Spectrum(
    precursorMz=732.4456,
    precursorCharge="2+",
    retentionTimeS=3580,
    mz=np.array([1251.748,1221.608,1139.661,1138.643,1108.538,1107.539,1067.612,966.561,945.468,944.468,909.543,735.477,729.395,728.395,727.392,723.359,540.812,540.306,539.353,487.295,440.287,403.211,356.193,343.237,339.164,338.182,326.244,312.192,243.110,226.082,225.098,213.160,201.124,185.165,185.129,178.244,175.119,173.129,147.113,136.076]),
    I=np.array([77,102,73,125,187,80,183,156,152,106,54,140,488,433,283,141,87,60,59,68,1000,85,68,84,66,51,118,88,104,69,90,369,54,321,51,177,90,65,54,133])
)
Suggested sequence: LVLATGSSPVVPPVK - 99%
Modifications: none | Calculated mass: 1462.8759 Da | Error: +0.5 ppm | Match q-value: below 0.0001 | Order not shown by the fragments: L1-V2, P9-V10, P13-V14
Identified fragments: 147.113 = y1, 185.129 = internal LA, 185.165 = a2, 213.160 = b2, 326.244 = b3, 343.237 = y3, 440.287 = y4, 539.353 = y5, 735.477 = y7, 909.543 = y9, 966.561 = y10, 1067.612 = y11, 1138.643 = y12

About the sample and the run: In terms of species, the sample is from Moorella thermoacetica ATCC 39073. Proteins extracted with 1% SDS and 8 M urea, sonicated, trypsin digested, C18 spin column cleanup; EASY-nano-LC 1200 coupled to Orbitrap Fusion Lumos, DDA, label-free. The enzyme used for digestion was trypsin. Note that the data were acquired on Orbitrap Fusion Lumos with HCD fragmentation.